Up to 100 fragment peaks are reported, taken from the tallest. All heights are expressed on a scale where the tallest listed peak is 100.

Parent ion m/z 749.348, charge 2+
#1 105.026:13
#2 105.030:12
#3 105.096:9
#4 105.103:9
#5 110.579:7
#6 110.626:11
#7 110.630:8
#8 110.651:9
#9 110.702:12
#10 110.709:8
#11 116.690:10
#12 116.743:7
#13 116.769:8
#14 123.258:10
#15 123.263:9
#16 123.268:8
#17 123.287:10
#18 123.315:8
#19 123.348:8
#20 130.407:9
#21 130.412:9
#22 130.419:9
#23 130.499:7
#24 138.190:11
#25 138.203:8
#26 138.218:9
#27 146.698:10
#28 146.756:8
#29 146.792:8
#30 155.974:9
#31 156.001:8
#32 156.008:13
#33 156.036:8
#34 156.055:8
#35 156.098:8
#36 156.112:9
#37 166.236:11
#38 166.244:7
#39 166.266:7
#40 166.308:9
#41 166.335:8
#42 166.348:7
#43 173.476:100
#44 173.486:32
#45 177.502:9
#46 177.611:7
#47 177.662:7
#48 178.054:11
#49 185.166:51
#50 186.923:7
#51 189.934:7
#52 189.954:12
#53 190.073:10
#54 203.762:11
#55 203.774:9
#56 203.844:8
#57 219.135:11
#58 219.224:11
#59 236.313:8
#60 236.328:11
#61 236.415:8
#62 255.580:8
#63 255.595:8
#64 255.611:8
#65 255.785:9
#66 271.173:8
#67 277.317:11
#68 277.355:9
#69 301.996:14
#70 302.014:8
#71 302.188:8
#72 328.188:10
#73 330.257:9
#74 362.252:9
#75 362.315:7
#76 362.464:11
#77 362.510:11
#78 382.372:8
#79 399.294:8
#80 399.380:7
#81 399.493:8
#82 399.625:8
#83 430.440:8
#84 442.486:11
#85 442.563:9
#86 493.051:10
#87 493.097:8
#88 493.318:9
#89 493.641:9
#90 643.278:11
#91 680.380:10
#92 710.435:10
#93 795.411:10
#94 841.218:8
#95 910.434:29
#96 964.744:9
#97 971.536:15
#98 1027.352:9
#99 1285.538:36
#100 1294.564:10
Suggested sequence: LVDEMDDETFRK
Certainty: 90%
Calculated mass: 1496.6817 Da
Cleavages seen: 5 of 11
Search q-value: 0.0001
Protein: DNA-directed RNA polymerase subunit beta (rpoB, Q727C7)
Position in protein: 1175-1186
Observed mass: 1496.681 Da
Order not shown by the fragments: L1-V2, E4-M5, E8-K12
Peak annotations:
  680.38 y5
  795.41 y6
  910.43 y7
  1285.54 y10
  643.28 y10^2
  328.19 b3
  185.17 a2

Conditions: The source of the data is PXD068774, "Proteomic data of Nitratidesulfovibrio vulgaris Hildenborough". Species sampled: Nitratidesulfovibrio vulgaris str. Hildenborough. Sample details: strain: Hildenborough DSM 644; material: whole cell pellet; treatment: no sulfamethoxazole; dose: 0 µM; medium: hydrogen, acetate, sulfate; time: day 31, late stationary phase; extract: tryptic digest of crude extract. The peptides result from digestion with trypsin. Peptides were fragmented with HCD and the spectra were recorded on Orbitrap Fusion.